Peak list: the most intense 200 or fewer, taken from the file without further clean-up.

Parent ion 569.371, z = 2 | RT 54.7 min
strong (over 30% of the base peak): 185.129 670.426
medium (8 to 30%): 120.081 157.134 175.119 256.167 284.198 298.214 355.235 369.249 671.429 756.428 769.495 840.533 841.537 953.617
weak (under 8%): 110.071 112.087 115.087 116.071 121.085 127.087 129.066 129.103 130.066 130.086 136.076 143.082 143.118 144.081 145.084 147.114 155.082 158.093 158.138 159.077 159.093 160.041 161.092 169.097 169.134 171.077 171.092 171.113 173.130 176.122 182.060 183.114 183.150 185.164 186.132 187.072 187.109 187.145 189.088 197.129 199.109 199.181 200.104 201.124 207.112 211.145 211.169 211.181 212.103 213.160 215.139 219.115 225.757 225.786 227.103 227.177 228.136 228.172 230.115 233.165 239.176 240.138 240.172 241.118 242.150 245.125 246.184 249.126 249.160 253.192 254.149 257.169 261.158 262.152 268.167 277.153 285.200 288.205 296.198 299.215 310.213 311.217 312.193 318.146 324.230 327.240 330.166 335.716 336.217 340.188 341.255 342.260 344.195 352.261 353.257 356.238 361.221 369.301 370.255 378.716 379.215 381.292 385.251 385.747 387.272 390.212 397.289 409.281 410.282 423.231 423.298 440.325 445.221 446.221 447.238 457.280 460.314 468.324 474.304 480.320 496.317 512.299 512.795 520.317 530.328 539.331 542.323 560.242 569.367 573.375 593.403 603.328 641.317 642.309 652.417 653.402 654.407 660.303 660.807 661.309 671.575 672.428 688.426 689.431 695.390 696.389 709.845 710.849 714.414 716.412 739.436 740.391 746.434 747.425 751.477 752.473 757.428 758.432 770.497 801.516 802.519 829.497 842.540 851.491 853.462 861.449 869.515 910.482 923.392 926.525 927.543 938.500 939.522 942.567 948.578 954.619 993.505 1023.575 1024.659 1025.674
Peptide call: IALAVPVLVSR
Match confidence: 99%
Calculated mass: 1136.7281 Da
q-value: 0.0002
Precursor neutral mass: 1136.727 Da
Order taken from the database: none
Fragment matches: y1 at 175.119, y2 at 262.152, y3 at 361.221, y4 at 474.304, y5 at 573.375, y6 at 670.426, y6(2+) at 335.716, y7 at 769.495, y7(2+) at 385.251, y8 at 840.533, y9 at 953.617, y10 at 1024.659, b2 at 185.129, b3 at 298.214, b4 at 369.249, b5 at 468.324, y1-NH3 at 158.093, y2-NH3 at 245.125, y3-NH3 at 344.195, y4-NH3 at 457.280, y6-H2O at 652.417, y6-NH3 at 653.402, y7-H2O at 751.477, y7-NH3 at 752.473, a2 at 157.134, a4 at 341.255, a5 at 440.325, int(AV-CO) at 143.118, int(VS-H2O) at 169.097, int(VP-CO) at 169.134, int(AV) at 171.113, int(VL-CO) at 185.164, int(VS) at 187.109, int(VP) at 197.129, int(VL) at 213.160, int(ALA) at 256.167, int(AVP) at 268.167, int(LAV) at 284.198, int(VPV) at 296.198, int(PVL) at 310.213, int(ALAV) at 355.235, int(VPVL) at 409.281, int(PVLVS) at 496.317, imm. R-NH3 at 112.087, a2+i at 158.138, y1+i at 176.122, b2+i at 186.132, int(ALA)+i at 257.169, int(LAV)+i at 285.200, b3+i at 299.215, int(PVL)+i at 311.217, y6(2+)+i at 336.217, a4+i at 342.260, int(ALAV)+i at 356.238, b4+i at 370.255, int(VPVL)+i at 410.282, y6-NH3+i at 654.407, y6+i at 671.429, y6+2i at 672.428, y7+i at 770.497, y8+i at 841.537, y8+2i at 842.540, y9+i at 954.619

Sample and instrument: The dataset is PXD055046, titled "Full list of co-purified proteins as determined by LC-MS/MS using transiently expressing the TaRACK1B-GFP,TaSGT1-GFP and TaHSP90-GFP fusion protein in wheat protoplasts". In terms of species, the sample is from Triticum aestivum. The sample: material: protoplasts; genotype: transient expression of TaSGT1-GFP; treatment: bait TaSGT1-GFP; time: 16 h after transfection; extract: immunoprecipitation eluate. Proteolytic enzyme: trypsin. Method used for fragmentation: HCD.